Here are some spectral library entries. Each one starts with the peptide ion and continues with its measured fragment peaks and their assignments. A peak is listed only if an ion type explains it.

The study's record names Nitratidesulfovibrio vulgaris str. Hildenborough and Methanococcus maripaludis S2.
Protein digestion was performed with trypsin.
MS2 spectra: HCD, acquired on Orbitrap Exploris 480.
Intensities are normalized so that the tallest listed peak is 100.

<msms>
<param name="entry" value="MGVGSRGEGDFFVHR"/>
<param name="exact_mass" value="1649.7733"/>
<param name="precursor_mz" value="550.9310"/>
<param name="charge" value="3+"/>
<m_z>104.053 110.072 120.081 161.075 175.119 189.070 288.139 295.151 312.179 411.247 545.254 558.316 653.820 673.326 673.820 682.330 705.384 723.354 731.864 751.369 751.865 760.375 877.430 946.407 1063.495 1093.473 1345.639</m_z>
<h>28 4 11 3 8 12 2 2 5 8 2 8 3 2 3 42 9 2 22 4 7 100 3 8 2 3 2</h>
<annotation>"immonium M" "immonium H" "immonium F" "a2" "y1" "b2" "b3" "y2-NH3" "y2" "y3" "precursor-NH3 3+" "y4" "y11 2+" "y12-H2O 2+" "y12-NH3 2+" "y12 2+" "y5" "y13-NH3 2+" "y13 2+" "y14-H2O 2+" "y14-NH3 2+" "y14 2+" "y7" "b10" "y9" "b11" "y12-H2O"</annotation>
</msms>
Certainty: 99%